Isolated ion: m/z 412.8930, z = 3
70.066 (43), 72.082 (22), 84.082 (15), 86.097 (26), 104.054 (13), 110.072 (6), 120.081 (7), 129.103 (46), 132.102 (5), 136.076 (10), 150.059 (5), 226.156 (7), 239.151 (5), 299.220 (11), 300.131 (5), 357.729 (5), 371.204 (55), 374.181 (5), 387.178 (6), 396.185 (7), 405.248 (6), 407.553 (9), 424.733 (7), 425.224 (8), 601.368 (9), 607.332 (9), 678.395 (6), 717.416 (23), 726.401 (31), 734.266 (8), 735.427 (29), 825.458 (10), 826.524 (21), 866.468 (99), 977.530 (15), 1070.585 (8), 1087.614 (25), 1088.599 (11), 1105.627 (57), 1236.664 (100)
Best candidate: VRDERRFKM
P(correct): 90%
Mods: none | Molecular formula: C52H89N19O14S | Calculated monoisotopic mass: 1235.6557 Da | Error: +1.2 ppm | Intensity explained: 47% | Bond coverage: 3 of 8 | Protein match: Calumenin (CALU, O43852) | Residues: 154-162
Fragment annotation: 72.082 imm(V), 84.082 imm(K-17), 104.054 imm(M), 120.081 imm(F), 150.059 y1, 239.151 b2-17, 371.204 b3, 424.733 y6-18^2, 425.224 y3, 866.468 y6, 1070.585 b8-17, 1087.614 b8, 1236.664 precursor

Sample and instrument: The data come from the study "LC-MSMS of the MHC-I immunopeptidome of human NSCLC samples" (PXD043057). The sample comes from Homo sapiens. Sample details: material: lung tumor tissue; clinical group: non-small cell lung carcinoma; extract: MHC class I immunoprecipitation (W6/32), eluted peptides. Which protease was used? None; the peptides were measured undigested. Note that the instrument was orbitrap.